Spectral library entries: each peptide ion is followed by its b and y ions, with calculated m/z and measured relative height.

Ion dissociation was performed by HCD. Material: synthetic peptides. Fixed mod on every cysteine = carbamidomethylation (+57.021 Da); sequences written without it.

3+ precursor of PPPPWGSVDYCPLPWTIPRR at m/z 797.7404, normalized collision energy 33
175.1190	211	y1
195.1128	307	b2
428.2728	115	y3
463.2720	403	y7^2
541.3569	38	y4
568.3404	154	y9^2
642.4045	58	y5
648.3557	58	y10^2
719.3511	38	b7
729.8874	653	y11^2
787.4008	96	y12^2
818.4196	58	b8
828.4839	58	y6
836.9351	77	y13^2
880.4510	96	y14^2
908.9618	480	y15^2
925.5366	519	y7
933.4465	192	b9
1002.0015	346	y16^2
1050.5278	768	y17^2
1096.5098	77	b10
1099.0542	999	y18^2
1135.6735	96	y9
1147.5806	134	y19^2
1256.5405	96	b11
1458.7675	58	y11

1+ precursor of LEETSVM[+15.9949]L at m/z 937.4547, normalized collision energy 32
243.1339	500	b2
279.1373	999	y2
372.1765	340	b3
378.2057	260	y3
465.2378	60	y4
473.2242	120	b4
560.2562	80	b5
566.2854	80	y5
659.3246	90	b6
806.3600	20	b7

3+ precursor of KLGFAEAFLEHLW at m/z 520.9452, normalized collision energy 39
205.0972	440	y1
242.1863	90	b2
299.2078	110	b3
318.1812	490	y2
323.6816	30	b6^2
349.1870	60	y5^2
422.7213	40	y6^2
446.2762	440	b4
455.2401	799	y3
517.3133	859	b5
584.2827	569	y4
622.3271	40	b11^2
646.3559	999	b6
697.3668	619	y5
717.3930	799	b7
844.4352	270	y6
864.4614	270	b8
915.4723	60	y7
1106.5880	40	b10

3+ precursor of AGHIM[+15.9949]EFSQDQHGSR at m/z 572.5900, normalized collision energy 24
228.6193	200	y4^2
266.1248	799	b3
292.6486	400	y5^2
319.1725	400	y3
350.1621	100	y6^2
379.2088	300	b4
414.1914	100	y7^2
456.2314	400	y4
457.7074	200	y8^2
526.2442	100	b5
531.2416	300	y9^2
566.7401	100	b10^2
584.2899	200	y5
595.7629	200	y10^2
655.2868	200	b6
669.2806	999	y11^2
699.3169	500	y6
725.8226	799	y12^2
802.3552	200	b7
827.3754	100	y7
914.4075	100	y8
1132.4728	200	b10

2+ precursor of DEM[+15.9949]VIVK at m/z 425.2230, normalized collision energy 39
147.1128	999	y1
245.0768	270	b2
246.1812	849	y2
359.2653	340	y3
392.1122	509	b3
458.3337	220	y4
491.1806	70	b4
605.3691	120	y5

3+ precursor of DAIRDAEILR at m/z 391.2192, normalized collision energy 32
175.1190	619	y1
187.0713	100	b2
201.1472	20	y3^2
286.1454	30	b5^2
288.2030	529	y2
401.2871	360	y3
436.7511	220	y7^2
456.2565	70	b4
493.2931	999	y8^2
528.8116	190	y9^2
530.3297	160	y4
571.2834	120	b5
601.3668	70	y5
642.3206	100	b6
716.3937	110	y6
771.3632	120	b7

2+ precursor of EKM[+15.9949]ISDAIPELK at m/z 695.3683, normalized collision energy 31
147.1128	240	y1
258.1448	140	b2
260.1969	300	y2
389.2395	20	y3
405.1802	130	b3
486.2922	999	y4
518.2643	40	b4
566.7996	20	y10^2
599.3763	70	y5
605.2963	30	b5
630.8470	70	y11^2
670.4134	100	y6
720.3232	20	b6
785.4404	110	y7
791.3604	20	b7
872.4724	340	y8
904.4445	70	b8
985.5565	180	y9
1132.5918	130	y10

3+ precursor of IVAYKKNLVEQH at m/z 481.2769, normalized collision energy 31
156.0768	819	y1
213.1598	210	b2
284.1353	60	y2
284.1969	20	b3
413.1779	80	y3
434.2378	20	y7^2
498.2853	150	y8^2
512.2463	80	y4
579.8170	190	y9^2
615.3355	999	y10^2
625.3304	40	y5
664.8697	370	y11^2
739.3734	110	y6
817.4930	60	b7
867.4683	120	y7
995.5632	30	y8

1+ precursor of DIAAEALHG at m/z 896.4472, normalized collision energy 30
213.0982	999	y2
229.1183	80	b2
300.1554	270	b3
326.1823	260	y3
371.1925	210	b4
397.2194	230	y4
500.2351	320	b5
526.2620	160	y5
571.2722	699	b6
597.2991	80	y6
668.3362	60	y7
684.3563	170	b7
781.4203	60	y8
821.4152	170	b8

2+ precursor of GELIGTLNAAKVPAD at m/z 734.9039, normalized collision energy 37
134.0448	20	y1
187.0713	549	b2
205.0819	80	y2
300.1554	669	b3
302.1347	999	y3
401.2031	100	y4
470.2609	10	b5
500.2771	20	y10^2
529.2980	70	y5
571.3086	40	b6
600.3351	50	y6
671.3723	20	y7
785.4152	30	y8
869.4727	40	b9
940.5098	10	b10
1056.5684	20	y11
1167.6732	60	b12

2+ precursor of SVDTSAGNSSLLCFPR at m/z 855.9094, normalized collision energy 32
175.1190	70	y1
187.1077	250	b2
272.1717	310	y2
302.1347	200	b3
403.1823	110	b4
419.2401	240	y3
490.2144	20	b5
561.2515	10	b6
579.2708	350	y4
692.3549	340	y5
732.3159	10	b8
805.4389	200	y6
892.4709	330	y7
979.5030	420	y8
1093.5459	260	y9
1132.5481	30	b12
1150.5674	999	y10
1221.6045	549	y11
1308.6365	400	y12
1409.6842	100	y13
1524.7111	150	y14

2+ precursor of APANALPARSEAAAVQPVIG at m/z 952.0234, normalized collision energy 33
169.0972	180	b2
189.1234	300	y2
240.1343	80	b3
288.1918	60	y3
354.1772	350	b4
385.2445	669	y4
425.2143	230	b5
513.3031	50	y5
538.2984	210	b6
539.7856	110	b11^2
575.3042	290	b12^2
610.8228	689	b13^2
646.3413	719	b14^2
695.8755	180	b15^2
759.9048	200	b16^2
808.4312	70	b17^2
862.4894	40	b9
949.5214	20	b10
1078.5640	130	b11
1149.6011	130	b12
1220.6382	230	b13
1291.6753	450	b14
1365.7485	290	y14
1390.7438	629	b15
1478.8325	40	y15
1518.8024	999	b16
1734.9497	20	y18

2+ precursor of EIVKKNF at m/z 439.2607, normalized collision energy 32
166.0863	569	y1
243.1339	999	b2
280.1292	190	y2
318.1974	200	y5^2
408.2242	529	y3
470.2973	200	b4
536.3191	679	y4
635.3875	819	y5
712.4352	80	b6

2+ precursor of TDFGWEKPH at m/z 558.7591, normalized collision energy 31
156.0768	380	y1
217.0819	859	b2
253.1295	959	y2
348.6768	190	y5^2
364.1503	90	b3
377.1876	280	y6^2
381.2245	330	y3
421.1718	110	b4
450.7218	789	y7^2
508.2352	190	y8^2
510.2671	529	y4
607.2511	70	b5
696.3464	430	y5
736.2937	40	b6
753.3679	999	y6
900.4363	430	y7
961.4414	50	b8
1015.4632	80	y8